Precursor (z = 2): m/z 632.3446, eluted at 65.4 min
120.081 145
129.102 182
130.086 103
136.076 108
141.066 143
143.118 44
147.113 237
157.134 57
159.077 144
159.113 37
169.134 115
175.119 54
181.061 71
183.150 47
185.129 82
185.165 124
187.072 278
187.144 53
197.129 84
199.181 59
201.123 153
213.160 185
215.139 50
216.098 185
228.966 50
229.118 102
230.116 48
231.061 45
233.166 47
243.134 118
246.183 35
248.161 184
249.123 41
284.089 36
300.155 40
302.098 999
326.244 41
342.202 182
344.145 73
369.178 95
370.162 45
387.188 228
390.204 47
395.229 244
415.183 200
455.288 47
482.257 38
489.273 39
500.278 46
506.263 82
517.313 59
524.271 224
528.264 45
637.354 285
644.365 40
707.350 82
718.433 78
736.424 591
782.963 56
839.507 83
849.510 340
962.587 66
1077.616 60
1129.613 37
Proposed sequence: ADDLIVIEFTK
Certainty: 99%
Not ruled out: nothing close
PTMs: none | Chemical formula: C58H94N12O19 | Monoisotopic mass: 1262.6758 Da | Precursor error: -0.9 ppm | Share of listed intensity explained: 75% | Precursor neutral mass: 1262.675 Da | Residues the ladder does not order: A1-D2
Assigned peaks: 120.081: imm. F | 129.102: y1-H2O | 130.086: y1-NH3 | 147.113: y1 | 159.077: a2 | 185.165: internal-IV-CO | 187.072: b2 | 201.123: internal-DL-CO | 213.160: internal-IV | 215.139: internal-IE-CO | 229.118: internal-DL | 231.061: internal-DD | 243.134: internal-IE | 248.161: y2 | 249.123: internal-FT | 284.089: b3-H2O | 302.098: b3 | 326.244: internal-LIV | 342.202: internal-DLI | 344.145: internal-DDL | 387.188: a4 | 390.204: internal-IEF | 395.229: y3 | 415.183: b4 | 455.288: internal-IVIE | 489.273: internal-VIEF | 506.263: y4-H2O | 524.271: y4 | 528.264: b5 | 637.354: y5 | 736.424: y6 | 849.510: y7 | 962.587: y8 | 1077.616: y9

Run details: Sample details: organism: Metallosphaera javensis; material: whole cells; treatment: none (host monoculture). Protease for the digest: trypsin. Tandem mass spectra were obtained on Orbitrap Exploris 480 by means of HCD fragmentation.